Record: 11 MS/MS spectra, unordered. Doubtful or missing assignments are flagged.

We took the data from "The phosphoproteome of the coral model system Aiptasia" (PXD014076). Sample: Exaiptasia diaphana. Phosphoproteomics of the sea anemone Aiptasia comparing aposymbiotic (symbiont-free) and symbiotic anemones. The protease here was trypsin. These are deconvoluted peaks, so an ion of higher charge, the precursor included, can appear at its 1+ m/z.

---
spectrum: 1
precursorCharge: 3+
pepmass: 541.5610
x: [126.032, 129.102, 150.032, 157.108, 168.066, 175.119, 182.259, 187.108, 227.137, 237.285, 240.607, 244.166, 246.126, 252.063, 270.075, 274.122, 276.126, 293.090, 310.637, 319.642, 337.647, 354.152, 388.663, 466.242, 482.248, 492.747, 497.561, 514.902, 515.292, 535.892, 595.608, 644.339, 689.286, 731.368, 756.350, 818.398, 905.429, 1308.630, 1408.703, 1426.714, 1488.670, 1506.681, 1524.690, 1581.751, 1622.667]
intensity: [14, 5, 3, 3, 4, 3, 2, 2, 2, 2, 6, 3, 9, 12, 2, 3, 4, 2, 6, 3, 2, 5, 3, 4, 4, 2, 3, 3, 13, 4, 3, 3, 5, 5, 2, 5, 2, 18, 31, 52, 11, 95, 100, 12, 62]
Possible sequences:
- RRS[+79.9663]AS[+79.9663]SSSEGSPVR (confidence 85%)
- RRS[+79.9663]ASS[+79.9663]SSEGSPVR (confidence 5%)
The peaks do not settle the modification site.
Labelled peaks for the first candidate: 157.108 is b2 2+, 175.119 is y1, 227.137 is b4-H3PO4 2+, 240.607 is b3 2+, 276.126 is b4 2+, 310.637 is b5-H3PO4 2+, 354.152 is b6-H3PO4 2+, 515.292 is y5, 644.339 is y6, 731.368 is y7, 818.398 is y8, 905.429 is y9, 1622.667 is precursor

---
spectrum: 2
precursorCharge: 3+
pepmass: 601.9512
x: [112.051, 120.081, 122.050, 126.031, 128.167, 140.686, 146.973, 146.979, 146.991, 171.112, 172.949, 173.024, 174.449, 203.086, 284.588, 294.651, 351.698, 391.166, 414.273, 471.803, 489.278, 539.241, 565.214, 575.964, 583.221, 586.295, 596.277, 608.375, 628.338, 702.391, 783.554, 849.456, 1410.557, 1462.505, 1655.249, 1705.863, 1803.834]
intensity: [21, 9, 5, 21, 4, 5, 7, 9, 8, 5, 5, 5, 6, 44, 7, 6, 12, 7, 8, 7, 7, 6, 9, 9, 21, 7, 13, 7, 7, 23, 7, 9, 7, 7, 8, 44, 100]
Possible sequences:
- RS[+79.9663]SATPTSSFVNEGRK (confidence 40%)
- RSS[+79.9663]ATPTSSFVNEGRK (confidence 40%)
- RSSAT[+79.9663]PTSSFVNEGRK (confidence 10%)
The peaks do not settle the modification site.
Labelled peaks for the first candidate: 120.081 is imm(F), 351.698 is y6 2+, 391.166 is b7 2+, 489.278 is y4, 565.214 is b5-H2O, 583.221 is b5, 586.295 is y5-NH3, 596.277 is precursor-NH3 3+, 702.391 is y6, 849.456 is y7, 1803.834 is precursor

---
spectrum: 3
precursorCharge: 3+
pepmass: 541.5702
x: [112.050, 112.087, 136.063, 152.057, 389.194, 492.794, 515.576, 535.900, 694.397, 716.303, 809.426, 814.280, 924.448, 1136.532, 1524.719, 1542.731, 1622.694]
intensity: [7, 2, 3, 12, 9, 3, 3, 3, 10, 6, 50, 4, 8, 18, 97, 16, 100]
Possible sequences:
- RYS[+79.9663]PDDDRISYR (confidence 90%)
Labelled peaks: 112.087 is imm(R-NH3), 389.194 is b3-H3PO4, 535.900 is precursor-NH3 3+, 694.397 is y5, 716.303 is b6-H3PO4, 809.426 is y6, 814.280 is b6, 924.448 is y7, 1136.532 is y9, 1622.694 is precursor

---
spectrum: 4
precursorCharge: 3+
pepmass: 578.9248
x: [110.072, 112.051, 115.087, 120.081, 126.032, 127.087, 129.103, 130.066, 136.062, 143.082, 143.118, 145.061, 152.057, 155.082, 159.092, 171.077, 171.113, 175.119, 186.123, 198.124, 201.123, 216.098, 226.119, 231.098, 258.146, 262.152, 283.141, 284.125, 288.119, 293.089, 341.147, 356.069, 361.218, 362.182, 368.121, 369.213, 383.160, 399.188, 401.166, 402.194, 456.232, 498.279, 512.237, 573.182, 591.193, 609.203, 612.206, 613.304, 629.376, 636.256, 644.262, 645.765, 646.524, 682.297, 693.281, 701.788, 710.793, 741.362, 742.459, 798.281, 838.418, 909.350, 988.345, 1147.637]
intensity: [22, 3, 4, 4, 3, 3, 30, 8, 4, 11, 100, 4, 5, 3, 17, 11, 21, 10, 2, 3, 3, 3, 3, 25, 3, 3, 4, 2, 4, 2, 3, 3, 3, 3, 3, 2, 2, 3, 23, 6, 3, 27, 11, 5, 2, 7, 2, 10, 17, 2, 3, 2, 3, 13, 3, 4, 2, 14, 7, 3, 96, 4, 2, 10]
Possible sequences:
- KS[+79.9663]SDGGWVPQDHVSR (confidence 70%)
- KSS[+79.9663]DGGWVPQDHVSR (confidence 30%)
The peaks do not settle the modification site.
Labelled peaks for the first candidate: 110.072 is imm(H), 143.082 is b3-H3PO4 2+, 159.092 is imm(W), 175.119 is y1, 198.124 is b2-H3PO4, 262.152 is y2, 341.147 is int(PQD), 361.218 is y3, 362.182 is y6-H2O 2+, 498.279 is y4, 612.206 is b6, 613.304 is y5, 741.362 is y6, 798.281 is b7, 838.418 is y7

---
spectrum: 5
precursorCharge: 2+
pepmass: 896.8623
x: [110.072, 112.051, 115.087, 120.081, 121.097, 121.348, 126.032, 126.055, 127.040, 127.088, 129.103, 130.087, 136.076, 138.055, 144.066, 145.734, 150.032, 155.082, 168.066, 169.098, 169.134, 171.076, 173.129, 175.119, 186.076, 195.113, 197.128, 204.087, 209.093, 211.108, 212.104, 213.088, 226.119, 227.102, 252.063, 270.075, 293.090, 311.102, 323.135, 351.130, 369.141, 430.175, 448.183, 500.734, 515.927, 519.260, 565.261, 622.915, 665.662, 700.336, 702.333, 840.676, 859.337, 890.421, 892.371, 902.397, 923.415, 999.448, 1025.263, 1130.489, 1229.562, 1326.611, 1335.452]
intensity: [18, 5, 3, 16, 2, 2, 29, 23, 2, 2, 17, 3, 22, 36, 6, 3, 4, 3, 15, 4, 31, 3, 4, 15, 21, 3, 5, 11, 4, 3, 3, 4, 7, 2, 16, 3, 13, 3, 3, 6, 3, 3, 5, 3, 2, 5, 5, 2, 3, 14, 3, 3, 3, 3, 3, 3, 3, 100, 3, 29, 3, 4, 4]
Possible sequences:
- [-17.0265]-QTSS[+79.9663]PVMPSDWMHAR (confidence 70%)
- [-17.0265]-QTS[+79.9663]SPVMPSDWMHAR (confidence 25%)
The peaks do not settle the modification site.
Labelled peaks for the first candidate: 110.072 is imm(H), 175.119 is y1, 213.088 is b2, 369.141 is b4-H3PO4, 565.261 is b6-H3PO4, 700.336 is y5, 902.397 is y7, 999.448 is y8, 1130.489 is y9, 1229.562 is y10, 1326.611 is y11

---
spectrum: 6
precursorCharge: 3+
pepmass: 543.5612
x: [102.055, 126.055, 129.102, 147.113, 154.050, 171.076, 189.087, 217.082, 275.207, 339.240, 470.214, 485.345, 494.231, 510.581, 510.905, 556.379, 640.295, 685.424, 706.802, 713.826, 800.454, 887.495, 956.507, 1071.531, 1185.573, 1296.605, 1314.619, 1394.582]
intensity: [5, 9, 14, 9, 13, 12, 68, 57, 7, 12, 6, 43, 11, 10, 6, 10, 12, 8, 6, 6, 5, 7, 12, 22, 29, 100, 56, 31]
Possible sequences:
- SEENDS[+79.9663]SDEAPLKK (confidence 70%)
- SEENDSS[+79.9663]DEAPLKK (confidence 30%)
The peaks do not settle the modification site.
Labelled peaks for the first candidate: 102.055 is imm(E), 129.102 is y1-H2O, 147.113 is y1, 189.087 is a2, 217.082 is b2, 275.207 is y2, 339.240 is int(PLK), 485.345 is y4, 510.905 is precursor-H3PO4 3+, 556.379 is y5, 685.424 is y6, 706.802 is y12 2+, 800.454 is y7, 956.507 is y9-H3PO4, 1071.531 is y10-H3PO4, 1185.573 is y11-H3PO4, 1314.619 is y12-H3PO4, 1394.582 is y12-H2O

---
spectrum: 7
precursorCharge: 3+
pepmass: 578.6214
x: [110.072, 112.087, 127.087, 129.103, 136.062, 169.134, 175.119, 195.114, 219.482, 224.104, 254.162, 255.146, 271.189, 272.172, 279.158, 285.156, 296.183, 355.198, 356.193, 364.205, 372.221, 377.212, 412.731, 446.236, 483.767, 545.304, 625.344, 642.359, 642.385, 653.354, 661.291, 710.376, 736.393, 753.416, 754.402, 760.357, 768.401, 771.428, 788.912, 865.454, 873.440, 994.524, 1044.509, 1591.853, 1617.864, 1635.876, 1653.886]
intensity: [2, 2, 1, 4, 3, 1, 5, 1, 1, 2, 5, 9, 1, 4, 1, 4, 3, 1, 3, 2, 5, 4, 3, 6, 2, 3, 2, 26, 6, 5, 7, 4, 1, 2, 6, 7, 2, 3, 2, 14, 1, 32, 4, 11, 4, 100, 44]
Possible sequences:
- RRPPYTPGS[+79.9663]PVSSPR (confidence 99%)
Labelled peaks: 112.087 is imm(R-NH3), 175.119 is y1, 254.162 is b4 2+, 255.146 is y2-NH3, 272.172 is y2, 296.183 is b2-NH3, 356.193 is y7-H3PO4 2+, 377.212 is b6-H2O 2+, 446.236 is y4, 545.304 is y5, 642.359 is y6, 653.354 is b5-NH3, 753.416 is b6-H2O, 754.402 is b6-NH3, 768.401 is y8-H3PO4, 771.428 is b6, 865.454 is y9-H3PO4, 994.524 is b9-H3PO4

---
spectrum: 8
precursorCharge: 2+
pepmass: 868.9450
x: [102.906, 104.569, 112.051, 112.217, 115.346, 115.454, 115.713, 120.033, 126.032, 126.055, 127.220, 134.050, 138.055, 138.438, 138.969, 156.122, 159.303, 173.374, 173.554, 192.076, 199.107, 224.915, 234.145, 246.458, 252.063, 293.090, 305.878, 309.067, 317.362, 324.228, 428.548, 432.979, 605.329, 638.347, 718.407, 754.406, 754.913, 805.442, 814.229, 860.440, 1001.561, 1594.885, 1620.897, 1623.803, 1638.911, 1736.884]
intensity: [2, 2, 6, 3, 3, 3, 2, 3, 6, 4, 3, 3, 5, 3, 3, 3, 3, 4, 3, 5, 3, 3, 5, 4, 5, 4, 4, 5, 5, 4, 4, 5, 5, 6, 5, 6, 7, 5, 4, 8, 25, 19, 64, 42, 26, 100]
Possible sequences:
- IPLSGTS[+79.9663]PVSLGQSVSK (confidence 55%)
- IPLSGT[+79.9663]SPVSLGQSVSK (confidence 20%)
- IPLS[+79.9663]GTSPVSLGQSVSK (confidence 10%)
The peaks do not settle the modification site.
Labelled peaks for the first candidate: 234.145 is y2, 324.228 is b3, 605.329 is y6, 638.347 is b7-H3PO4, 718.407 is y7, 805.442 is y8, 860.440 is precursor-NH3 2+, 1001.561 is y10, 1623.803 is y16, 1736.884 is precursor

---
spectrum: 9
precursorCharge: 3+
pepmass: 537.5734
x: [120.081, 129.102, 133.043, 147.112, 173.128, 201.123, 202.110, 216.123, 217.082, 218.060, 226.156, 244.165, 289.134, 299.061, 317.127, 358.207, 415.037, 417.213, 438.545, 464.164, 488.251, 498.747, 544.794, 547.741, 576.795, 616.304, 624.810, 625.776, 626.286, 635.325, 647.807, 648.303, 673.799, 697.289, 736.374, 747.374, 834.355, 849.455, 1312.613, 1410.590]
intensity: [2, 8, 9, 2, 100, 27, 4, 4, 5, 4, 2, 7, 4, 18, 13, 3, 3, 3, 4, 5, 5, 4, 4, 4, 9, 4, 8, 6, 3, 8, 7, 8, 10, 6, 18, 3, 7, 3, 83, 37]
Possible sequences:
- TVC[+57.0215]GVM[+15.9949]ITAS[+79.9663]HNPK (confidence 95%)
- TVC[+57.0215]GVM[+15.9949]IT[+79.9663]ASHNPK (confidence 5%)
The peaks do not settle the modification site.
Labelled peaks for the first candidate: 129.102 is y1-H2O, 133.043 is imm(C(cam)), 147.112 is y1, 173.128 is a2, 201.123 is b2, 218.060 is int(C[+57.0215]G), 226.156 is y2-H2O, 244.165 is y2, 317.127 is int(VC[+57.0215]G), 358.207 is y3, 417.213 is int(GVM[+15.9949]I), 464.164 is int(C[+57.0215]GVM[+15.9949]), 498.747 is y9-H3PO4 2+, 547.741 is y9 2+, 576.795 is y11-H3PO4 2+, 625.776 is y11 2+, 635.325 is y6-H3PO4, 697.289 is y12-NH3 2+, 736.374 is y7-H3PO4, 834.355 is y7, 849.455 is y8-H3PO4, 1312.613 is y12-H3PO4, 1410.590 is y12

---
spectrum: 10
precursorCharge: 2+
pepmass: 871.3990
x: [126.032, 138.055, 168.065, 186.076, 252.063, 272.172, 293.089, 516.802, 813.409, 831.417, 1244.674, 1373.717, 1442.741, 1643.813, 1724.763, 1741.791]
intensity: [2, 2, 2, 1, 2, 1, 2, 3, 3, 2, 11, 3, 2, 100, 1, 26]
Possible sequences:
- SNS[+79.9663]EPDVFSASIRPR (confidence 45%)
- S[+79.9663]NSEPDVFSASIRPR (confidence 45%)
The peaks do not settle the modification site.
Labelled peaks for the first candidate: 272.172 is y2, 516.802 is y9 2+, 1244.674 is y11, 1373.717 is y12, 1442.741 is y13-H3PO4, 1741.791 is precursor

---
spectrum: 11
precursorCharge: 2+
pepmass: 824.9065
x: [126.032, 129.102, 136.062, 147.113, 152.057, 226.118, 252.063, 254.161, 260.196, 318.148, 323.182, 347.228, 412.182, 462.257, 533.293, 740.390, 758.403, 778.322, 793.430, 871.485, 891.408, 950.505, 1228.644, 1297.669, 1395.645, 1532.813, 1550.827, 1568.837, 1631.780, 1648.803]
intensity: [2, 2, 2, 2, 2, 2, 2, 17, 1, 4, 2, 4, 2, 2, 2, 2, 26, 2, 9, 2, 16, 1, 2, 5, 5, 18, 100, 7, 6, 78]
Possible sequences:
- RPS[+79.9663]SGNVIPQADSLK (confidence 90%)
- RPSS[+79.9663]GNVIPQADSLK (confidence 5%)
The peaks do not settle the modification site.
Labelled peaks for the first candidate: 129.102 is y1-H2O, 147.113 is y1, 254.161 is b2, 260.196 is y2, 323.182 is b3-H3PO4, 347.228 is y3, 412.182 is int(PQAD), 462.257 is y4, 533.293 is y5, 740.390 is y7-H2O, 758.403 is y7, 778.322 is b7, 793.430 is b8-H3PO4, 871.485 is y8, 891.408 is b8, 1228.644 is y12, 1297.669 is y13-H3PO4, 1395.645 is y13, 1648.803 is precursor